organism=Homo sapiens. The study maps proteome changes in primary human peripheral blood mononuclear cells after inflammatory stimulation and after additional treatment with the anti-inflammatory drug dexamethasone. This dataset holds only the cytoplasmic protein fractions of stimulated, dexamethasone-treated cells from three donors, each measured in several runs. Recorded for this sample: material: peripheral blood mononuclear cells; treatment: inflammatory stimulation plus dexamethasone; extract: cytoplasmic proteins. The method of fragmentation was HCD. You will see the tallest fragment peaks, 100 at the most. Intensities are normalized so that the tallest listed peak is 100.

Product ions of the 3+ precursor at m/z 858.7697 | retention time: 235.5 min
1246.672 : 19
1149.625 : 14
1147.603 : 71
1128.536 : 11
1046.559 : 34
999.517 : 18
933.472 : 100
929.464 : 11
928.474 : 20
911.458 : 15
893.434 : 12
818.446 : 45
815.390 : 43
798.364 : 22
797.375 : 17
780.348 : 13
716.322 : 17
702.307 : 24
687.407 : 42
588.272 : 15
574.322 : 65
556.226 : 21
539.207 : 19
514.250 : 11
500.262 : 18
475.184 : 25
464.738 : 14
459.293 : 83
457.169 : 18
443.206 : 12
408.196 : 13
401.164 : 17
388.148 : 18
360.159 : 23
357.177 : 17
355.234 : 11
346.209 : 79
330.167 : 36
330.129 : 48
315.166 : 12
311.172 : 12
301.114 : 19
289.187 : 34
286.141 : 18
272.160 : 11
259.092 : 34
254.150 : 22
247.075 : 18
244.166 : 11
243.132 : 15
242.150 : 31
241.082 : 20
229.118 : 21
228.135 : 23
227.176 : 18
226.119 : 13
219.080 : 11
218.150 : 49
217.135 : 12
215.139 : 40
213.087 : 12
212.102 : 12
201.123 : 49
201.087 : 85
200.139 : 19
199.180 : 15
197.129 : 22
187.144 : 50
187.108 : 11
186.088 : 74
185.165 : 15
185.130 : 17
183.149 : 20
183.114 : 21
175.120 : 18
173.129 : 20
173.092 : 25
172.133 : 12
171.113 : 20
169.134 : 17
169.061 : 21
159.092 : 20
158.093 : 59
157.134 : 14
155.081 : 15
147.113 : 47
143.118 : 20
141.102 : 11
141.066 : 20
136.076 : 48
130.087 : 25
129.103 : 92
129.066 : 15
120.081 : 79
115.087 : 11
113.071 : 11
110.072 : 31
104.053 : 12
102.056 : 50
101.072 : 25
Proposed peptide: NADSSVQLLAEEAVTLDMLDLGAAK (prob. 0.99)
Chemical formula: C109H184N28O41S
Calculated mass: 2573.2894 Da
Precursor error: -0.8 ppm
Intensity explained: 74%
Cleavages seen: 20 of 24
Source protein: ATP synthase F(1) complex subunit delta, mitochondrial (ATP5F1D, P30049)
Position in protein: 107-131
Species: Homo sapiens
Neutral mass: 2573.287 Da
Order not fixed by the main ion series: N1-A2, V6-Q7, E11-A13
Peak assignments:
101.072 → Imm-Q
102.056 → Imm-E
104.053 → Imm-M
129.066 → int GA
129.103 → y1-H2O
130.087 → y1-NH3
143.118 → int AV-CO
147.113 → y1
157.134 → int LA-CO
158.093 → a2
169.061 → b2-NH3
171.113 → int AV
173.092 → int AE-CO
185.130 → int LA
186.088 → b2
187.108 → int SV
187.144 → int TL-CO
197.129 → int TL-H2O
199.180 → int LL-CO
200.139 → y2-H2O
201.087 → int AE
201.123 → y2-NH3
215.139 → int TL
218.150 → y2
219.080 → int DM-CO
227.176 → int LL
228.135 → int VQ
229.118 → int LD
241.082 → int EE-H2O
242.150 → int QL
247.075 → int DM
259.092 → int EE
272.160 → y3-NH3
286.141 → int DLG
289.187 → y3
301.114 → b3
315.166 → int SVQ
330.129 → int AEE
330.167 → int TLD
346.209 → y4
355.234 → int QLL
357.177 → int DLGA
360.159 → int LDM
388.148 → b4
457.169 → b5-H2O
459.293 → y5
475.184 → b5
574.322 → y6
687.407 → y7
702.307 → b7
797.375 → b8-H2O
798.364 → b8-NH3
815.390 → b8
818.446 → y8
911.458 → b9-NH3
928.474 → b9
933.472 → y9
999.517 → b10
1046.559 → y10
1147.603 → y11
1246.672 → y12